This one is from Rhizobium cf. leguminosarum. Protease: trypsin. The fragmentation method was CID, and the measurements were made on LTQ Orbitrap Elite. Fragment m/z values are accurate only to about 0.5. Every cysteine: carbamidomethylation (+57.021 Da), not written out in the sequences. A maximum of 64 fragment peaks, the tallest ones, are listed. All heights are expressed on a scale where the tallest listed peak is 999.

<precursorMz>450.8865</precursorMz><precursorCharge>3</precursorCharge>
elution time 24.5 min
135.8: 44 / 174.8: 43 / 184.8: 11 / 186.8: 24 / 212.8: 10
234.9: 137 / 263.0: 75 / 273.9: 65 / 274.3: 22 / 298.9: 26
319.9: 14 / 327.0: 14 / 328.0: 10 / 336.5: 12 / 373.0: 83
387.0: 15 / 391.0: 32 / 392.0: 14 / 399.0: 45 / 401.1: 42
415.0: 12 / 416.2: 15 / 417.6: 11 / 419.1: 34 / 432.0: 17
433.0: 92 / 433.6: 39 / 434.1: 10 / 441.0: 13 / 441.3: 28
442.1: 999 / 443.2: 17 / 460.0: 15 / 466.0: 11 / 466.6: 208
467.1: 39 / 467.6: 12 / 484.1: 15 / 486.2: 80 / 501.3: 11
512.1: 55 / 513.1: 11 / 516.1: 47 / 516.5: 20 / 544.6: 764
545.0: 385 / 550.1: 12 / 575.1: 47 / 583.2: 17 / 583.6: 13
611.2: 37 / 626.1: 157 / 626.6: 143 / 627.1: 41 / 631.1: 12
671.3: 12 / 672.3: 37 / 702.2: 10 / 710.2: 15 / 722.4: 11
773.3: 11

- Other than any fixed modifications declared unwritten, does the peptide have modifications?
  No.

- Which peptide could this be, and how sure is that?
  VYGVMGDKPNDR
ID confidence: secure
Close rivals: none in contention

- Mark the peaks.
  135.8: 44 immonium Y / 174.8: 43 y1 / 184.8: 11 n/a / 186.8: 24 n/a / 212.8: 10 n/a
234.9: 137 a2 / 263.0: 75 b2 / 273.9: 65 n/a / 274.3: 22 n/a / 298.9: 26 n/a
319.9: 14 n/a / 327.0: 14 n/a / 328.0: 10 n/a / 336.5: 12 n/a / 373.0: 83 y6(2+)
387.0: 15 n/a / 391.0: 32 n/a / 392.0: 14 n/a / 399.0: 45 n/a / 401.1: 42 n/a
415.0: 12 n/a / 416.2: 15 n/a / 417.6: 11 n/a / 419.1: 34 b4 / 432.0: 17 n/a
433.0: 92 n/a / 433.6: 39 n/a / 434.1: 10 n/a / 441.0: 13 n/a / 441.3: 28 n/a
442.1: 999 n/a / 443.2: 17 n/a / 460.0: 15 n/a / 466.0: 11 n/a / 466.6: 208 y8(2+)
467.1: 39 n/a / 467.6: 12 n/a / 484.1: 15 n/a / 486.2: 80 n/a / 501.3: 11 n/a
512.1: 55 n/a / 513.1: 11 n/a / 516.1: 47 y9(2+) / 516.5: 20 n/a / 544.6: 764 y10(2+)
545.0: 385 n/a / 550.1: 12 n/a / 575.1: 47 n/a / 583.2: 17 n/a / 583.6: 13 n/a
611.2: 37 y5-H2O / 626.1: 157 y11(2+) / 626.6: 143 n/a / 627.1: 41 n/a / 631.1: 12 n/a
671.3: 12 n/a / 672.3: 37 n/a / 702.2: 10 n/a / 710.2: 15 n/a / 722.4: 11 n/a
773.3: 11 n/a

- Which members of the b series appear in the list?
  b2 and b4.